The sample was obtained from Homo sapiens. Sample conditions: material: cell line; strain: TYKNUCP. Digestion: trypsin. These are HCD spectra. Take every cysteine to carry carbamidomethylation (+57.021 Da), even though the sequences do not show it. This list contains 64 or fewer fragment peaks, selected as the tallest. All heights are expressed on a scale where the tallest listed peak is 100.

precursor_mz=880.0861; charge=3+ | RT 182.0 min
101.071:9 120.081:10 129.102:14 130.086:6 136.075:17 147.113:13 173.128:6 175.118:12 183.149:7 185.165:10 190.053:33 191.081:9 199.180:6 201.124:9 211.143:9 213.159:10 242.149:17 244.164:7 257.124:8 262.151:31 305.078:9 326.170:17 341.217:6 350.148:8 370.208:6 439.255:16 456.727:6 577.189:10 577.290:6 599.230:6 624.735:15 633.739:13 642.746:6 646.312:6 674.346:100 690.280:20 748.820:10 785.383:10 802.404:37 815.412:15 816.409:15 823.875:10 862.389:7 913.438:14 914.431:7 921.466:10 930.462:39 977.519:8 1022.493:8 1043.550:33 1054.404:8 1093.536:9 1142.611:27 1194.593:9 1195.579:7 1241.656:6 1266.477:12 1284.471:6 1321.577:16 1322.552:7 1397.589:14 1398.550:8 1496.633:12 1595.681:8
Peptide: (ac)-M(ox)DPQNQHGSGSSLVVIQQPSLDSR (0.99)
Modifications: acetylation on the N-terminus and oxidation on M1
Monoisotopic mass: 2637.2453 Da
Precursor mass error: -3.3 ppm
Explained intensity: 64%
Bond coverage: 13 of 23
Protein match: Protein sprouty homolog 1 (SPRY1, O43609)
Taxon: Homo sapiens
Precursor neutral mass: 2637.236 Da
Residues the ladder does not order: P3-S11, S20-D22
Assigned peaks: 175.118 [y1], 262.151 [y2], 577.290 [y5], 674.346 [y6], 802.404 [y7], 930.462 [y8], 1043.550 [y9], 1142.611 [y10], 190.053 [b1], 305.078 [b2], 599.230 [b11^2], 1284.471 [b12], 642.746 [b12^2], 1397.589 [b13], 1496.633 [b14], 748.820 [b14^2], 1595.681 [b15], 785.383 [y7-NH3], 913.438 [y8-NH3], 456.727 [y8-H2O^2], 1266.477 [b12-H2O], 633.739 [b12-H2O^2], 690.280 [b13-H2O^2], 1022.493 [b19-H2O^2], 173.128 [SL-CO internal], 185.165 [LV-CO internal], 201.124 [SL internal], 213.159 [LV internal], 242.149 [IQ internal], 257.124 [QQ internal], 341.217 [VIQ internal], 370.208 [IQQ internal], 101.071 [immonium Q]